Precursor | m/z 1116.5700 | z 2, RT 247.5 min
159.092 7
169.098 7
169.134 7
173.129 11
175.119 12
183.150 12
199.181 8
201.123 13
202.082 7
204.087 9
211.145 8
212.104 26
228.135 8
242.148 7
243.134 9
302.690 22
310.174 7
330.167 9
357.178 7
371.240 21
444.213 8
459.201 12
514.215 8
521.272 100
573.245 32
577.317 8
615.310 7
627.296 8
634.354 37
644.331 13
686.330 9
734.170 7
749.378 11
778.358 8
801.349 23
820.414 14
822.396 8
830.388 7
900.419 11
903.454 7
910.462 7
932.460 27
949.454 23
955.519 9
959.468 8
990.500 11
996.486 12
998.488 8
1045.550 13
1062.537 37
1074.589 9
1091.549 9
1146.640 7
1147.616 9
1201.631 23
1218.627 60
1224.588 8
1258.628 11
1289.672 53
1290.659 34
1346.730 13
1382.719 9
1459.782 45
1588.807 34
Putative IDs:
1. SLESNLEGLAGVLEADLPNYK | 99%
Calculated monoisotopic mass: 2231.1321 Da; Error: -3.0 ppm; Cleavages seen: 14 of 20; From protein: Nuclear cap-binding protein subunit 1 (NCBP1, Q09161); Order not fixed by the main ion series: S1-L2, S4-L6, G11-V12, P18-N19, Y20-K21
Peak annotations:
mz,ion
173.129,a2
183.150,internal LP-CO
201.123,b2
202.082,internal SN
211.145,internal LP
212.104,internal PN
228.135,internal NL
242.148,internal GLA
243.134,internal LE
310.174,y2
330.167,b3
357.178,internal NLE
514.215,b5-NH3
521.272,y4
627.296,b6-NH3
634.354,y5
644.331,b6
749.378,y6
820.414,y7
830.388,b8
949.454,y8
996.486,b10-H2O
1062.537,y9
1201.631,y11-NH3
1218.627,y11
1289.672,y12
1459.782,y14
1588.807,y15

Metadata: Organism: Homo sapiens. Recorded for this sample: strain: OVISE; material: cultured cells; genotype: ARID1A mutant with tet-inducible wild-type ARID1A; treatment: vehicle (DMSO); time: 96 h; medium: RPMI 1640 with 10% fetal calf serum. Spectra were acquired by HCD fragmentation.